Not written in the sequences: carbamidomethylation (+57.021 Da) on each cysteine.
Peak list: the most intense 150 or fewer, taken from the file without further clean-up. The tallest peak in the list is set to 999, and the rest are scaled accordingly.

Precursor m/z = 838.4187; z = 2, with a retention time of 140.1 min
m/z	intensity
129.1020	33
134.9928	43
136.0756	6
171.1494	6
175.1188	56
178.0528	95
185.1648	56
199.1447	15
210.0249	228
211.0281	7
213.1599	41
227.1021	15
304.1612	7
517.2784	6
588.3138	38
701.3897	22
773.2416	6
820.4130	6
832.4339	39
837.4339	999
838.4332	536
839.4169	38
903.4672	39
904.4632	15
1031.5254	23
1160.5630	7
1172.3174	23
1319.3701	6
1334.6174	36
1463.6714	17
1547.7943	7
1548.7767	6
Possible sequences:
- LVESSEQAMLAQVDR (confidence 0.99)
Modified residues: none
Chemical formula: C69H118N20O26S
Theoretical neutral mass: 1674.8247 Da
Precursor error: -1.1 ppm
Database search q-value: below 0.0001
Protein match: Choline betaine-binding protein (PP_0076, Q88RQ3)
Neutral mass: 1674.823 Da
Order not shown by the fragments: L1-V2, Q12-D14
Matched peaks:
  175.1188 y1
  517.2784 y4
  588.3138 y5
  701.3897 y6
  832.4339 y7
  903.4672 y8
  1031.5254 y9
  1160.5630 y10
  1334.6174 y12
  1463.6714 y13
  213.1599 b2
  185.1648 a2
  904.4632 y8 13C

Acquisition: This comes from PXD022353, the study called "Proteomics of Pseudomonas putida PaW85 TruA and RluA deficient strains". The sample analysed here came from Pseudomonas putida KT2440. Conditions of this sample: strain: PaW85 (KT2440 isogenic); material: whole cells; genotype: truA deletion; medium: M9 glucose + casamino acids; time: mid-log phase. Protein digestion was performed with trypsin. Mass spectrometer used: LTQ Orbitrap XL.